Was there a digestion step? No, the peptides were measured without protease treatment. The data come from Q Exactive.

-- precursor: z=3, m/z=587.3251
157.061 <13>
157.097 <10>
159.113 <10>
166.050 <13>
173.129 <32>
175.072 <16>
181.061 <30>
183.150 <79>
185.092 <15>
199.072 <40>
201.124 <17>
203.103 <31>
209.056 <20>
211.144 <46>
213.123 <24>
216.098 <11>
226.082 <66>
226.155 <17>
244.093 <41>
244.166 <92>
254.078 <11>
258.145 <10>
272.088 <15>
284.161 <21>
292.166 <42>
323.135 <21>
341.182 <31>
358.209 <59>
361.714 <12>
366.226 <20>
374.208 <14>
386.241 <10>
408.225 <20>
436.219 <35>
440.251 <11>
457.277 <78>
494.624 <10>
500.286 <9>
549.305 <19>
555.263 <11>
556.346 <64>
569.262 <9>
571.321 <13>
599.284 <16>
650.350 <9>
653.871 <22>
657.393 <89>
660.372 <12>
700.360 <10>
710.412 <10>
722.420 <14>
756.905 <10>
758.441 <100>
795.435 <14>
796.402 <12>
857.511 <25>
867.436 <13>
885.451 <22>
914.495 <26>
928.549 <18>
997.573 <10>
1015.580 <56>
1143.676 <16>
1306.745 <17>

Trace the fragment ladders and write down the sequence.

The precursor m/z of 587.3251 at charge 3+ translates to a neutral mass of 1758.953 Da.

y fragments, read from the C-terminus, starting with one water and one proton (19.018):
y2 244.166: +225.148 = a gap consistent with K + P
y3 358.209: +114.043 = N
y4 457.277: +99.068 = V
y5 556.346: +99.069 = V
y6 657.393: +101.047 = T
y7 758.441: +101.048 = T
y8 857.511: +99.070 = V
y9 928.549: +71.038 = A
y10 1015.580: +87.031 = S
y11 1143.676: +128.096 = K
y12 1306.745: +163.069 = Y
Taking the last y ion from MH+ leaves 453.22 = a gap (residues unknown)

Putting the steps together: <453.22>YKSAVTTVVN<225.148>. This is not a full sequence.

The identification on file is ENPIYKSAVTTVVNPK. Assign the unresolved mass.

ENPI weighs 453.222, for the gap of 453.22.
PK weighs 225.148, for the gap of 225.148.
The peptide's calculated mass is 1758.952 Da.

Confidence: 99%
Labelled peaks:
mz,ion
173.129,int VT-CO
183.150,int PI-CO
185.092,int TT-H2O
201.124,int VT
203.103,int TT
211.144,int PI
216.098,a2
226.082,b2-H2O
226.155,y2-H2O
244.093,b2
244.166,y2
258.145,int SAV
292.166,int YK
323.135,b3-H2O
341.182,y3-NH3
358.209,y3
374.208,int PIY
386.241,int KSAV
436.219,b4-H2O
440.251,y4-NH3
457.277,y4
556.346,y5
599.284,b5-H2O
653.871,y12++
657.393,y6
660.372,int PIYKSA
710.412,y13++
758.441,y7
857.511,y8
885.451,b8-H2O
928.549,y9
997.573,y10-H2O
1015.580,y10
1143.676,y11
1306.745,y12